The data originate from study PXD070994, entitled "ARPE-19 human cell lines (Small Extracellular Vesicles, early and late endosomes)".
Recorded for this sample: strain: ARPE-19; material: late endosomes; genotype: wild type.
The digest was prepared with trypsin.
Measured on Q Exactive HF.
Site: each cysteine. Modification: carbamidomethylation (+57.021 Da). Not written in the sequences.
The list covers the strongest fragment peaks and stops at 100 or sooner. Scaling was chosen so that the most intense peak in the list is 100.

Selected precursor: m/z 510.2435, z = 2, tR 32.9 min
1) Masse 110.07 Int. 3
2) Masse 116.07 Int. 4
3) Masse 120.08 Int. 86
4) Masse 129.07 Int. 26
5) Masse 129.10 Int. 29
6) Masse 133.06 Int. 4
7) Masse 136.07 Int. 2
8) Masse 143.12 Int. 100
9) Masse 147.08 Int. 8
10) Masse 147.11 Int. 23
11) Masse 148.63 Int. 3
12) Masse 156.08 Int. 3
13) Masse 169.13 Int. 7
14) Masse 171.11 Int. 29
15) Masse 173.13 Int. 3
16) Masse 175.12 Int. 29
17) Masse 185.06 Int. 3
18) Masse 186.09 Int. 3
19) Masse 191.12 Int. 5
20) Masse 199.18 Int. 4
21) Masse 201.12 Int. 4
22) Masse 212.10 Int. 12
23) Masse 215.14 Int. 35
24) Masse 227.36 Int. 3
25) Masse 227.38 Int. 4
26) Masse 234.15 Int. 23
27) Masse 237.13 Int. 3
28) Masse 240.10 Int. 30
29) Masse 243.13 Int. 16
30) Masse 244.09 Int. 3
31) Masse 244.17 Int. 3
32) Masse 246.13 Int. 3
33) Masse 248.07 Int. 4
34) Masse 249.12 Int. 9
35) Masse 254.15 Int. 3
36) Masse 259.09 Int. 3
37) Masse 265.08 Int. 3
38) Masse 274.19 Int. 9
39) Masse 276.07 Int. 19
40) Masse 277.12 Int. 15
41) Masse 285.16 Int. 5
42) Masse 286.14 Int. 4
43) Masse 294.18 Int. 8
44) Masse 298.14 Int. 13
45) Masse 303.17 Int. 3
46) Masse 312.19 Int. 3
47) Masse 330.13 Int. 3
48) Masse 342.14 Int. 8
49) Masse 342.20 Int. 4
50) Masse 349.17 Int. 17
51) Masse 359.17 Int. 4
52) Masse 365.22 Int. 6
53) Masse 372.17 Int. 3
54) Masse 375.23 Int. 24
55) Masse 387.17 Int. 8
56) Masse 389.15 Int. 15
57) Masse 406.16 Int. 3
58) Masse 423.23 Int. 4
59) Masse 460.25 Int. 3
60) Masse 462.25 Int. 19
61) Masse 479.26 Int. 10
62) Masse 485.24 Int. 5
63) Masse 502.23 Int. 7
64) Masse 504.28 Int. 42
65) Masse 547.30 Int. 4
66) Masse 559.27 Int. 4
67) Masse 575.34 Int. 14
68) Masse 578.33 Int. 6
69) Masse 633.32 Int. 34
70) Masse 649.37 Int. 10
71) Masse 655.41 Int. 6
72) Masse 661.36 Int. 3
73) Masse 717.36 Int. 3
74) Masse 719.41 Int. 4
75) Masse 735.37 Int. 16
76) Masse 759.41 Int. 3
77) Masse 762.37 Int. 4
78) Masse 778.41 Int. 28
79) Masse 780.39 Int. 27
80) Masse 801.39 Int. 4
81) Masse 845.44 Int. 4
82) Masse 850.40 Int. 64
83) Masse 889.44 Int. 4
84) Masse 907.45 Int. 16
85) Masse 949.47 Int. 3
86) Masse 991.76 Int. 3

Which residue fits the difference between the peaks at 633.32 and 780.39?
A gap of 147.07 fits phenylalanine (F), residue mass 147.07.

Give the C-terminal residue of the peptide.
Residue: arginine (R).

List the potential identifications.
(pyro)-QQFEETVR
ID confidence: 99%
Alternatives: -

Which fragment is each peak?
immonium F at 120.08 | y1 at 175.12 | a2 at 212.10 | b2 at 240.10 | y2 at 274.19 | a3 at 359.17 | y3 at 375.23 | b3 at 387.17 | FEE internal at 406.16 | y4 at 504.28 | y5 at 633.32 | y6 at 780.39

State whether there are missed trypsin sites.
None.

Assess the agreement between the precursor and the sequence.
The expected m/z is 510.2433, making the error +0.5 ppm.

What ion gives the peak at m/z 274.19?
m/z: 274.19 | Ion: y2 | Description: the last 2 residues (VR), charge 1+

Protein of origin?
Golgin subfamily A member 7 (GOLGA7, Q7Z5G4), residues 41 to 48.